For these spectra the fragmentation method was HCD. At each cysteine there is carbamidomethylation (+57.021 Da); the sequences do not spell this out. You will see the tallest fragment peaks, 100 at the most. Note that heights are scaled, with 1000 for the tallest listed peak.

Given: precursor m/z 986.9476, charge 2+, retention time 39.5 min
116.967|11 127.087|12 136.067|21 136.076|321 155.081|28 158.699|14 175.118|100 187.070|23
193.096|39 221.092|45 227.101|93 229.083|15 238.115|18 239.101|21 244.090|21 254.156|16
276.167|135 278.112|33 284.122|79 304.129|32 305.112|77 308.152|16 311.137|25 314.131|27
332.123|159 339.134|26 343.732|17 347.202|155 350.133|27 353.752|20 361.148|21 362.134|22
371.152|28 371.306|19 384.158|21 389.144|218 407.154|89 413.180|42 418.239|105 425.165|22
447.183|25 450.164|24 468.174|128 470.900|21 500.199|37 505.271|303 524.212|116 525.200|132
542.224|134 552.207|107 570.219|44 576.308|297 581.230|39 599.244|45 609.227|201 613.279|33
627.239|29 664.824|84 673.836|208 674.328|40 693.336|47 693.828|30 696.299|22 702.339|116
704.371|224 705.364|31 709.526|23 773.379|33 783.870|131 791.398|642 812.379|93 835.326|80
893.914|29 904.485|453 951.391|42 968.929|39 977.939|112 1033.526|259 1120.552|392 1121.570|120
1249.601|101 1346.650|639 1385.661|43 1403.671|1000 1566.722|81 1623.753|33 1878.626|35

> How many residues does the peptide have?
The peptide is 19 residues long.

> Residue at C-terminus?
Arginine [R].

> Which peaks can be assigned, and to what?
y1 +R	175.118
y2 +T	276.167
y3 +A	347.202
y4 +A	418.239
y5 +S	505.271
y6 +A	576.308
y7 +Q	704.371
y8 +S	791.398
y9 +L	904.485
y10 +E	1033.526
y11 +S	1120.552
y12 +E	1249.601
y13 +P	1346.650
y13(2+)	673.836
y14 +G	1403.671
y14(2+)	702.339
y15 +Y	1566.722
y15(2+)	783.870
y16 +G	1623.753
y16(2+)	812.379
y17(2+) +Y	893.914
b2 +EG	187.070
b3 +Y	350.133
b4 +G	407.154
b5 +Y	570.219
b6 +G	627.239
y8-18	773.379
y13-18(2+)	664.824
y14-18	1385.661
y14-18(2+)	693.336
y14-17(2+)	693.828
b3-18	332.123
b4-18	389.144
b5-18	552.207
b6-18	609.227
b8-18	835.326
a5	542.224
a6	599.244
prec-18(2+)	977.939
internal GP-28	127.087
internal GP	155.081
internal GY-28	193.096
internal GY	221.092
internal PE	227.101
internal GYG	278.112
internal GPE	284.122
internal GPES	371.152
internal YGPE	447.183
Imm-Y	136.076

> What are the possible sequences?
EGYGYGPESELSQASAATR - 99%

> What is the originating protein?
RNA-binding protein 4B (RBM4B, Q9BQ04), residues 318 to 336.

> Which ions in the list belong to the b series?
b2, b3, b4, b5 and b6.

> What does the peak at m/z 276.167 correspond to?
m/z 276.167 corresponds to y2, i.e. the last 2 residues (TR), charge 1+.